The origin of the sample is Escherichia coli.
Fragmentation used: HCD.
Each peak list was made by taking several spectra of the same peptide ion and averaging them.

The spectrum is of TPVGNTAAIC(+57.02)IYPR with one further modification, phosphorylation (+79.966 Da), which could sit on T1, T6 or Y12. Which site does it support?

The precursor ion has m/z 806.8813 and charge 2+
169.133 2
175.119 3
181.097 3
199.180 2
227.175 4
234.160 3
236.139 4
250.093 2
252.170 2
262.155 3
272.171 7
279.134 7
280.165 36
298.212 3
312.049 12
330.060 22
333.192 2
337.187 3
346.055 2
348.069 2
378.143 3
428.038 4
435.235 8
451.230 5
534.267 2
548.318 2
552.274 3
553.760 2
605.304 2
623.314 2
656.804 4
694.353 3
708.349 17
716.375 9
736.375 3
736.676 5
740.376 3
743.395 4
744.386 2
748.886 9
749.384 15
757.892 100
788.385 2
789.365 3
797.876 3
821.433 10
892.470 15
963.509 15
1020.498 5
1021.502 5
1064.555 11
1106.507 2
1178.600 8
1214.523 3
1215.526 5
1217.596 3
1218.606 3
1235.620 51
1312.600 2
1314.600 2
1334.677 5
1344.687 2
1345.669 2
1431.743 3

site: T1 | peptide: T(+79.97)PVGNTAAIC(+57.02)IYPR. Agreement with y13++ at 716.375, y9 at 1064.555 and y11 at 1235.620 is found for T1 but not for T6. Evidence: y5 at 708.349, y8 at 963.509 and y11 at 1235.620. Fits T1. Does not fit Y12.

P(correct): 99%
Ions assigned: 175.119 -> y1, 181.097 -> b2-H3PO4, 272.171 -> y2, 280.165 -> b3-H3PO4, 337.187 -> b4-H3PO4, 378.143 -> b3, 435.235 -> y3, 451.230 -> b5-H3PO4, 548.318 -> y4, 552.274 -> b6-H3PO4, 623.314 -> b7-H3PO4, 694.353 -> b8-H3PO4, 708.349 -> y5, 716.375 -> y13++, 757.892 -> precursor-H3PO4++, 797.876 -> precursor-H2O++, 821.433 -> y6, 892.470 -> y7, 963.509 -> y8, 1064.555 -> y9, 1178.600 -> y10, 1235.620 -> y11, 1334.677 -> y12, 1431.743 -> y13